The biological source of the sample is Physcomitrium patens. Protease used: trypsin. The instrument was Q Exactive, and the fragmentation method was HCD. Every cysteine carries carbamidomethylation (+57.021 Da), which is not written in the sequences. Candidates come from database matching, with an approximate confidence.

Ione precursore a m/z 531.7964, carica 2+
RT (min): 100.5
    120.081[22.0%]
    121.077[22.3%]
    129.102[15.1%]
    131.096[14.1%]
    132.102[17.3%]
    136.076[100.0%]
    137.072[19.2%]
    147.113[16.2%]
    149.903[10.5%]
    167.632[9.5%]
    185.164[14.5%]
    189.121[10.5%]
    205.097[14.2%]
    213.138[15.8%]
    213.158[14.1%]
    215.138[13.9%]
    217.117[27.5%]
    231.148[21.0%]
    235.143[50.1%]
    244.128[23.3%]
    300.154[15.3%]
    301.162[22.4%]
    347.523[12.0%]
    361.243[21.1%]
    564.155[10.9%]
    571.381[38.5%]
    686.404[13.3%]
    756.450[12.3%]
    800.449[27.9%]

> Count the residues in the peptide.
A total of 9 residues.

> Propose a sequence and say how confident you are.
VYNDPITLK (confident, 99%)

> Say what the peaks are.
129.10 [y1-H2O], 136.08 [Y immonium], 147.11 [y1], 215.14 [int(IT)], 235.14 [a2], 361.24 [y3], 571.38 [y5], 686.40 [y6], 800.45 [y7]

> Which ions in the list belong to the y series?
y1, y3, y5, y6 and y7.

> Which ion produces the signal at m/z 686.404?
The ion y6 accounts for m/z 686.404: the last 6 residues (DPITLK), charge 1+.